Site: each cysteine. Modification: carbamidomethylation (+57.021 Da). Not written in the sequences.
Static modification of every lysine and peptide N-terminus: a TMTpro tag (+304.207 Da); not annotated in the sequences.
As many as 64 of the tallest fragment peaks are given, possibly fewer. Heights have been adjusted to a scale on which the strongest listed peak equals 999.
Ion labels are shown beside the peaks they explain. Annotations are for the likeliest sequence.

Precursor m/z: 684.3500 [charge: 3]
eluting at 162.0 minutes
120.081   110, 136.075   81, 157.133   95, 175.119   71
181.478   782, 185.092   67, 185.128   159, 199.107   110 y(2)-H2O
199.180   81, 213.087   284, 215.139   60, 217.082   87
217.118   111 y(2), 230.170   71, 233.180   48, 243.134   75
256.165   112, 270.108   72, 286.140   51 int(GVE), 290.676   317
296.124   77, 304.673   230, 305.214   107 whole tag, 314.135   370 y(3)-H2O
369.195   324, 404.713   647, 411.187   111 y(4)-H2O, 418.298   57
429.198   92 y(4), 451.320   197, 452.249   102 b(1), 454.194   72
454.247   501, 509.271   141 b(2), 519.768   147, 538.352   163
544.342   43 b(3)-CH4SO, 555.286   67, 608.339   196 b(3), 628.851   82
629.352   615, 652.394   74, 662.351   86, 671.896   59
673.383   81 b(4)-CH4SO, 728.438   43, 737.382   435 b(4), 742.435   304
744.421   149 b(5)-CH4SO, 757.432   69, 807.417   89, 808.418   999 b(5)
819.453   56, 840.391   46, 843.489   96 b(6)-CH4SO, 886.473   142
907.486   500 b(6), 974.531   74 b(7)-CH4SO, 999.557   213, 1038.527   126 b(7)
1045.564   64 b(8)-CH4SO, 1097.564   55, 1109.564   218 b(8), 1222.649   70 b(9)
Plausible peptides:
#1 M[+15.9949]GVEAVMALLEGTPDTP | 0.99
Precursor mass error: -0.3 ppm | Cleavages seen: 11 of 16 | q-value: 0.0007 | Neutral mass: 2050.028 Da | Specificity: one end was not made by the enzyme

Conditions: Species in the dataset: Homo sapiens and Mus musculus. Conditions of this sample: run type: fraction series; material: hippocampus; tmt channels: wild type and Crbn knockout mice (4 each); fraction: 4. The proteins underwent trypsin digestion. The instrument in this experiment was Orbitrap Eclipse; ions were fragmented by HCD.